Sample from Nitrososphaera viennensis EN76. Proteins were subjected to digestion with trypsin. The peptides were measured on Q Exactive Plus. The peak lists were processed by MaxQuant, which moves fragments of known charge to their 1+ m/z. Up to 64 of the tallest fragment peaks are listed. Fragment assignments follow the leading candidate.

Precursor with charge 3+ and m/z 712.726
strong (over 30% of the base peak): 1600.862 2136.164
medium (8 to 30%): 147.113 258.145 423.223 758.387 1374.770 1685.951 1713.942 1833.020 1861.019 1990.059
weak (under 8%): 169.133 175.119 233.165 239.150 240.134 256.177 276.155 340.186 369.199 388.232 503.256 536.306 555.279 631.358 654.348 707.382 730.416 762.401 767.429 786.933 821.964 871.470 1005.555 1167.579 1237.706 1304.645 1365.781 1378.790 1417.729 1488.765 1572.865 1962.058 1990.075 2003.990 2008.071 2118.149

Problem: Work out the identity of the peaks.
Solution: 147.11 y1 +K | 276.16 y2 +E | 423.22 y3 +F | 536.31 y4 +I | 762.40 y6 +PE | 1378.79 y11 | 256.18 b2 +VR | 758.39 b6 | 871.47 b7 +L | 1237.71 b10 +PLR | 1374.77 b11 +H | 1600.86 b13 +PE | 1713.94 b14 +I | 1861.02 b15 +F | 1990.06 b16 +E | 258.15 y2-H2O | 239.15 b2-NH3 | 1572.87 a13 | 1685.95 a14 | 1833.02 a15 | 1962.06 a16 | 2136.16 p | 340.19 int(ELP)

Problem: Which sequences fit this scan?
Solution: VREMIELPLRHPEIFEK
Reliability: very strong